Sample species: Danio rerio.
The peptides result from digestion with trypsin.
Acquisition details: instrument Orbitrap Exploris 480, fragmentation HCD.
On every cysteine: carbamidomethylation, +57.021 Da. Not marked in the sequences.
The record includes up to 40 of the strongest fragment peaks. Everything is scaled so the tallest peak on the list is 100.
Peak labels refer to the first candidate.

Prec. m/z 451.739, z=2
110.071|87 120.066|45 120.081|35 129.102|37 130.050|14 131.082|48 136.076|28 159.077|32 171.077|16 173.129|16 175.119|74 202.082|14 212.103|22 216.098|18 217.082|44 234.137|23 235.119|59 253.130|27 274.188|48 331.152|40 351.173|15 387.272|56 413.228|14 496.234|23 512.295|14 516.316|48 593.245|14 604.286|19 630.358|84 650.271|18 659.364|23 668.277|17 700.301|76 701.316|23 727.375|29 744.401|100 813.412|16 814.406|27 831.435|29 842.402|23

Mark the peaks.
y1 +R at 175.119; y2 +V at 274.188; y3 +L at 387.272; y4 +E at 516.316; y5 +N at 630.358; y6 +N at 744.401; y7 +S at 831.435; b2 +AS at 159.077; y6-17 at 727.375; y7-17 at 814.406; a2 at 131.082; SN internal at 202.082

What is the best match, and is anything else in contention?
ASNNELVR
Confidence in the match: 99%